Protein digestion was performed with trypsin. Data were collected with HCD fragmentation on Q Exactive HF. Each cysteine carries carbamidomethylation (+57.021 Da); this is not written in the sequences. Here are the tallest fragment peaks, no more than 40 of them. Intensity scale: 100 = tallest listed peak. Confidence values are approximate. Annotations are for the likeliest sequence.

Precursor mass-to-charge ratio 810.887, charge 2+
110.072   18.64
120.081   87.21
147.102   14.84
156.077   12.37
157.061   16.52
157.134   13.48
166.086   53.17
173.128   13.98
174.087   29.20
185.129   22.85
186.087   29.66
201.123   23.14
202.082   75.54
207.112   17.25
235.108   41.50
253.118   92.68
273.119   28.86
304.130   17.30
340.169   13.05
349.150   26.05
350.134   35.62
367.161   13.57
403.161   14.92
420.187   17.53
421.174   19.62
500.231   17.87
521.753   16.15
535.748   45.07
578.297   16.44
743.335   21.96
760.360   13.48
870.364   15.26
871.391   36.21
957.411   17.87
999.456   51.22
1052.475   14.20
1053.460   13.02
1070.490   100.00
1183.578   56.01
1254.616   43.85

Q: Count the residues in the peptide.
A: Residue count: 14.

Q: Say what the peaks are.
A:
mz,ion
1070.490,b9
253.118,y2
120.081,imm(F)
202.082,NS internal
1183.578,b10
166.086,y1
999.456,b8
535.748,b9++
1254.616,b11
235.108,y2-H2O
871.391,b7
350.134,y3-NH3
186.087,AN internal
174.087,NS-CO internal
273.119,ANS internal
349.150,y3-H2O
201.123,b2
185.129,AL internal
743.335,b6
421.174,y4-NH3
110.072,imm(H)
500.231,b8++
420.187,y4-H2O
1052.475,b9-H2O
173.128,a2
367.161,y3
157.134,AL-CO internal
1053.460,b9-NH3

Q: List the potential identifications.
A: LSFEEHQQALANSF (99%)

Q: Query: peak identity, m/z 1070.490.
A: The peak at m/z 1070.490 is assigned to b9, which represents the first 9 residues (LSFEEHQQA), charge 1+.

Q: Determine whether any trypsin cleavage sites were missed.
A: Missed sites: 0.